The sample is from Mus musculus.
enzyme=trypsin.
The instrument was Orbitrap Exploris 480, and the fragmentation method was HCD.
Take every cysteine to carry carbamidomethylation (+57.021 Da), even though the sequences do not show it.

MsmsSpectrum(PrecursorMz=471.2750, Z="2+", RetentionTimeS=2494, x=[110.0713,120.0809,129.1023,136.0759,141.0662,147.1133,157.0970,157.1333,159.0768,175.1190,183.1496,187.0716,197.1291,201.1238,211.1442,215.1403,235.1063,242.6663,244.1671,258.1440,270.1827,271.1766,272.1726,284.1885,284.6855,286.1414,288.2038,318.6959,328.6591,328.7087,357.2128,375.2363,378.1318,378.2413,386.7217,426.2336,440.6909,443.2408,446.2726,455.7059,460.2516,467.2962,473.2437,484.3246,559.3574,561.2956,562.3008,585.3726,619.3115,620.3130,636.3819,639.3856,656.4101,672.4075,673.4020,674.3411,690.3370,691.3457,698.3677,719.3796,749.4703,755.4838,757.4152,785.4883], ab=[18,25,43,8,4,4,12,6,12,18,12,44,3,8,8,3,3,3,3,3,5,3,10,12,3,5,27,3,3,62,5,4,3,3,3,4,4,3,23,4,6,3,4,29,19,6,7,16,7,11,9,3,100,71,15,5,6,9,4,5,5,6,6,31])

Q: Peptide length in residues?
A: Its length is 9 residues.

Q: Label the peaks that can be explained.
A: {"656.4101": "y6", "328.7087": "y6 2+", "187.0716": "b2", "288.2038": "y2", "446.2726": "y4", "559.3574": "y5", "175.1190": "y1", "159.0768": "a2", "183.1496": "int PL-CO", "211.1442": "int PL", "201.1238": "int SL", "755.4838": "y7", "286.1414": "b3", "375.2363": "y3", "639.3856": "y6-NH3", "197.1291": "int VP", "378.2413": "y7 2+", "271.1766": "y2-NH3", "258.1440": "a3"}

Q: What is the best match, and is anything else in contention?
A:
1) GEVPLASLR	99%
Looks chimeric with: GVISTPVIR, 2+, precursor 471.29. Ions: b2 157.0970, b3 270.1827, b4 357.2128, y4 484.3246, y5 585.3726, y6 672.4075, y7 785.4883